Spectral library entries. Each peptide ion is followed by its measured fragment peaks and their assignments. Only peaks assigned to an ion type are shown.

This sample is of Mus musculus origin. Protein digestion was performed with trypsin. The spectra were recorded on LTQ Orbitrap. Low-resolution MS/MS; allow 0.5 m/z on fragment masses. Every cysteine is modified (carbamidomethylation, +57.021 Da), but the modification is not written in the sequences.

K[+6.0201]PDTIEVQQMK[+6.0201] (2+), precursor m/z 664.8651
214.21/3.9 <b2-18>,
232.17/7.8 <b2>,
347.17/7.4 <b3>,
412.26/4.2 <y3>,
543.18/5.1 <b5-18>,
561.46/6.6 <b5>,
588.81/8.5 <b10^2+ or y10-18^2+>,
597.86/13.0 <y10^2+>,
639.41/14.5 <y5>,
640.52/4.0 <y5 isotope>,
655.84/100.0 <precursor-18^2+>,
690.37/6.5 <b6>,
768.43/15.5 <y6>,
789.47/6.6 <b7>,
881.48/7.6 <y7>,
917.60/4.9 <b8>,
982.53/25.4 <y8>,
983.54/6.0 <y8 isotope>,
1045.58/8.3 <b9>,
1097.43/33.1 <y9>,
1098.62/8.5 <y9 isotope>,
1176.58/13.1 <b10>,
1194.64/19.2 <y10>,
1195.60/7.9 <y10 isotope>
How sure: 99%

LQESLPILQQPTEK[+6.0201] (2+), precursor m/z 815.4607
480.29/12.5 <y4>,
553.32/8.2 <b5-18>,
571.21/17.9 <b5>,
608.38/8.1 <y5>,
736.45/9.8 <y6>,
806.28/28.2 <precursor-18^2+>,
832.39/14.3 <y7-17>,
849.49/11.4 <y7>,
1059.61/100.0 <y9>,
1150.60/8.6 <b10>,
1388.80/9.0 <y12>
How sure: 99%

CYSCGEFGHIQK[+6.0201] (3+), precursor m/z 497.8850
266.30/2.9 <y4^2+>,
281.23/2.4 <y2>,
296.16/18.2 <a2>,
324.13/6.3 <b2>,
368.33/12.8 <y6^2+>,
394.29/5.8 <y3>,
461.54/14.1 <y8^2+>,
531.35/2.8 <y4>,
541.05/13.4 <y9^2+ or b9-18^2+>,
553.23/2.7 <b4-18>,
584.99/100.0 <y10^2+>,
588.47/8.1 <y5>,
661.61/10.5 <b11-18^2+ or b11-17^2+>,
670.22/5.6 <b11^2+>,
735.40/8.5 <y6>,
736.47/2.9 <y6 isotope>,
757.20/3.8 <b6>,
921.48/2.8 <y8>
How sure: 99%